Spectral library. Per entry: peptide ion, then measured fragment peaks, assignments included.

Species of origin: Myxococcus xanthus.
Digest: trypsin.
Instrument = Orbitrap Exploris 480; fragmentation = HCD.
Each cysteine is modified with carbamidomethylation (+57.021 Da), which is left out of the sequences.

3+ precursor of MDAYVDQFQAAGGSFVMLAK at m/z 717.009
(276.134,301) [int QF]
(310.160,88)
(310.209,219)
(316.177,57)
(318.111,475) [b3]
(331.231,136) [y3]
(343.158,69) [int VDQ]
(346.138,80)
(350.129,104) [int DAY]
(365.710,95)
(366.212,107)
(391.155,68) [int DQF]
(412.164,71)
(423.293,144)
(449.199,129) [int DAYV]
(453.178,180) [a4]
(458.745,58)
(459.238,104)
(462.269,160) [y4]
(473.270,72)
(481.171,205) [b4]
(485.702,88)
(503.252,129)
(519.222,111)
(549.729,61)
(552.240,61) [a5]
(561.333,131) [y5]
(580.242,285) [b5]
(581.235,65)
(581.806,102) [y12-17^2+]
(585.244,77)
(586.356,102)
(590.255,73)
(595.652,73)
(595.993,61)
(612.383,209)
(631.344,108)
(632.344,141)
(635.302,77)
(644.326,72)
(646.305,66)
(654.294,55)
(667.343,107)
(667.833,117)
(689.323,70)
(695.270,63) [b6]
(708.393,142) [y6]
(711.368,61)
(726.414,102)
(734.359,61)
(763.365,64)
(777.418,77) [y7-18]
(784.385,59)
(795.436,113) [y7]
(813.387,57)
(815.443,138)
(816.435,72)
(823.322,374) [b7]
(843.426,72)
(845.433,78)
(847.409,55)
(852.465,309) [y8]
(853.455,112)
(880.984,87)
(881.457,86)
(885.447,64)
(894.447,100)
(909.486,1000) [y9]
(917.475,61)
(923.449,93)
(930.467,63)
(945.495,68)
(949.971,68)
(950.469,92)
(952.386,55) [b8-18]
(962.496,59) [y10-18]
(968.489,65)
(970.386,156) [b8]
(974.017,73)
(974.515,168)
(975.029,78)
(976.476,59)
(980.524,613) [y10]
(982.504,140)
(997.477,64)
(1024.549,57)
(1051.558,544) [y11]
(1053.546,123)
(1067.068,256)
(1068.045,168)
(1068.532,59)
(1081.597,83)
(1085.546,62)
(1098.455,65) [b9]
(1099.449,79) [b9 13C]
(1109.448,80)
(1117.070,63)
(1162.572,74) [y12-17]
(1169.481,65) [b10]
(1179.605,119) [y12]
Confidence: 99%

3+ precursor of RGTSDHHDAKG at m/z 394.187
(253.093,216) [int DH]
(255.619,39) [y5-17^2+]
(258.099,20)
(264.132,268) [y5^2+]
(268.137,17)
(275.130,29)
(275.171,177) [y3]
(286.143,19)
(302.798,65)
(304.650,30)
(306.119,50)
(311.136,21)
(313.655,52)
(324.134,71)
(327.651,67) [b6^2+]
(332.662,218) [y6^2+]
(339.412,19)
(352.122,30)
(362.691,21)
(363.172,73)
(369.175,76)
(372.140,28)
(373.178,53)
(374.177,24)
(375.176,82)
(376.832,32)
(379.509,22)
(382.183,98)
(382.508,90)
(383.702,29)
(383.948,44)
(384.202,31) [b4-18]
(386.202,31)
(387.178,25) [b7-18^2+]
(388.184,277) [precursor-18^3+]
(388.513,277) [precursor-17^3+]
(390.150,48) [int DHH]
(390.203,114)
(390.452,48)
(396.180,129) [b7^2+]
(402.211,32) [b4]
(417.703,21)
(419.235,38)
(423.192,19)
(428.229,25)
(432.222,25)
(435.684,22)
(436.179,34)
(444.688,263) [b8-18^2+]
(445.254,64)
(452.218,41)
(453.694,1000) [b8^2+]
(455.207,18)
(461.189,66) [int HHDA]
(462.206,32)
(467.238,34)
(475.215,50)
(475.738,45)
(476.234,25)
(480.207,90) [b9-18^2+]
(486.254,46)
(487.223,21)
(488.728,24)
(489.213,327) [b9^2+]
(491.243,33)
(495.583,83)
(499.219,37)
(500.205,78) [b5-17]
(510.244,22)
(514.590,55)
(517.237,960) [b5]
(517.312,19)
(520.265,148)
(526.265,26)
(527.255,171) [y5]
(550.266,30)
(576.787,38)
(626.301,31) [a6]
(636.287,90) [b6-18]
(637.279,44)
(654.294,418) [b6]
Confidence: 99%

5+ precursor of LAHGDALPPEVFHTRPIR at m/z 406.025
(268.167,26)
(269.143,55)
(272.171,200)
(274.187,26)
(276.136,22)
(281.653,113)
(288.202,44) [y2]
(294.182,29)
(296.159,51)
(299.220,28)
(310.115,77) [int HGD]
(317.174,76)
(321.707,45) [y5^2+]
(322.189,32) [b3]
(325.684,185)
(326.179,44)
(327.144,22)
(329.183,94)
(336.869,21)
(337.942,177)
(338.194,130)
(352.684,27)
(362.180,32)
(369.226,31)
(377.188,21)
(381.152,90) [int AHGD]
(382.548,42)
(385.257,196) [y3]
(390.236,58) [y6^2+]
(397.204,28)
(397.744,122)
(401.287,40)
(402.246,37)
(411.901,45)
(415.738,46)
(417.903,594) [y10^3+]
(425.204,45)
(444.579,43)
(444.920,31)
(450.254,907) [y11^3+]
(452.191,84)
(463.769,161) [y7^2+]
(473.281,95)
(476.224,31) [b5-18]
(485.252,28) [int VFHT]
(493.269,37)
(493.773,50)
(494.231,120) [b5]
(497.291,31)
(498.341,138)
(500.794,105)
(513.304,281) [y8^2+]
(517.305,29)
(531.323,25)
(536.317,96)
(537.280,145) [a6]
(538.291,26)
(547.266,52) [b6-18]
(564.742,25)
(565.273,680) [b6]
(569.317,81) [y9-17^2+]
(570.295,43) [int PPEVF]
(577.826,406) [y9^2+]
(587.367,63)
(609.336,32)
(617.844,72) [y10-17^2+]
(625.387,41)
(626.351,1000) [y10^2+]
(626.484,31)
(646.354,58)
(650.363,41) [a7]
(674.880,30) [y11^2+]
(675.385,31) [y11^2+ 13C]
(678.353,142) [b7]
(717.383,94)
(759.430,25)
(830.480,36)
Confidence: 99%

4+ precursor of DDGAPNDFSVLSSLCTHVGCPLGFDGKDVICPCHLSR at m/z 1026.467
(288.082,619) [b3]
(288.120,34)
(313.114,38)
(327.131,183) [int PND]
(331.124,49) [a4]
(359.120,176) [b4]
(474.198,72) [int PNDF]
(561.230,25) [int PNDFS]
(631.328,41)
(642.291,43)
(660.302,52) [int PNDFSV]
(721.355,71) [y12^2+]
(721.859,88) [y12^2+ 13C]
(757.370,27)
(769.375,88) [y6]
(780.369,29)
(819.404,32)
(823.902,41)
(844.426,27)
(852.907,30)
(854.422,29)
(880.441,32)
(881.417,32)
(896.400,56)
(917.462,35)
(921.461,27)
(923.448,44)
(929.412,86) [y7]
(932.451,28)
(932.678,49)
(932.944,54)
(933.193,80)
(933.444,89) [y24^3+]
(933.721,34)
(936.943,297)
(937.193,645)
(937.444,1000) [y16^2+]
(938.409,38)
(940.108,30)
(950.444,27)
(954.720,33)
(954.950,67)
(955.200,74)
(955.424,102)
(956.493,71)
(962.452,50) [y25^3+]
(970.536,38)
(973.487,36)
(978.454,26)
(985.986,77) [y17^2+]
(991.468,118) [y26^3+]
(992.118,189)
(992.788,42)
(1009.475,47)
(1017.515,65)
(1018.515,80)
(1022.731,34)
(1022.976,44)
(1029.157,127) [y27^3+]
(1042.506,69) [y8]
(1062.190,77) [y28^3+]
(1066.511,34)
(1091.190,123) [y29^3+]
(1092.828,34)
(1094.506,121) [y19^2+]
(1103.557,44)
(1140.202,75) [y30^3+]
(1140.555,150)
(1144.053,33) [y20^2+]
(1144.549,89)
(1178.555,58) [y31^3+]
(1180.683,122)
(1182.597,30)
(1213.087,33)
(1216.596,40)
(1216.902,98)
(1222.598,32)
(1243.248,68)
(1248.915,209) [y33^3+]
(1249.253,583) [y33^3+ 13C]
(1256.597,44) [y10]
(1257.584,49)
(1261.642,40)
(1263.628,34)
(1281.714,45)
(1295.681,38)
(1296.653,37)
(1330.691,34)
(1343.612,59)
(1352.705,46)
(1353.766,32)
(1384.161,47)
(1384.662,89) [y11]
(1400.167,48)
(1443.742,38)
(1444.171,38)
(1486.683,54) [y26^2+]
(1488.163,47)
(1543.224,62) [y27^2+]
(1637.276,41)
Confidence: 99%

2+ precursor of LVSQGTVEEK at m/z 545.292
(255.110,20) [int SQG-18]
(255.147,65)
(258.113,11)
(258.144,35) [y2-18]
(272.173,25)
(273.120,29) [int SQG]
(276.155,47) [y2]
(287.137,12) [int QGT]
(288.138,21)
(289.188,22)
(294.144,25)
(300.193,17) [b3]
(304.162,26)
(328.162,11)
(340.162,22)
(342.177,44)
(354.181,12)
(358.168,11)
(371.177,11)
(375.199,56)
(386.148,23)
(386.238,26)
(387.190,47) [y3-18]
(403.231,44)
(404.152,13)
(405.198,50) [y3]
(421.195,25)
(430.708,26) [y8-17^2+]
(432.211,17)
(433.207,11)
(439.218,28) [y8^2+]
(441.720,16)
(445.242,14)
(455.227,19)
(471.755,13)
(472.244,24)
(484.273,11)
(485.215,13)
(486.227,12)
(486.710,41)
(489.311,10)
(495.721,32)
(502.297,29)
(504.267,44) [y4]
(515.285,13)
(527.282,59)
(527.775,21)
(528.276,52)
(535.783,25)
(536.289,44) [precursor-18^2+]
(536.779,15) [precursor-17^2+]
(560.341,26)
(570.261,23)
(584.262,10)
(587.278,232)
(602.285,19)
(603.348,109)
(605.314,25) [y5]
(624.301,21)
(625.289,13)
(632.846,21)
(644.309,23)
(661.396,45)
(661.961,18)
(662.334,197) [y6]
(667.626,31)
(667.965,11)
(668.296,13)
(681.370,15)
(688.322,33)
(696.304,13)
(696.638,14)
(696.977,33)
(713.393,13)
(714.378,17)
(731.408,123)
(733.422,13)
(742.335,16)
(745.342,58)
(746.362,17)
(769.381,12)
(772.389,21) [y7-18]
(773.366,59) [y7-17]
(790.394,52) [y7]
(791.383,10)
(802.366,103)
(815.364,17)
(824.364,21)
(841.385,53)
(843.408,15)
(846.464,23)
(859.389,1000)
(877.202,15)
(877.425,639) [y8]
(877.648,17)
(959.490,11)
(960.510,14)
(961.496,35)
(976.492,72) [y9]
(990.432,97)
Confidence: 99%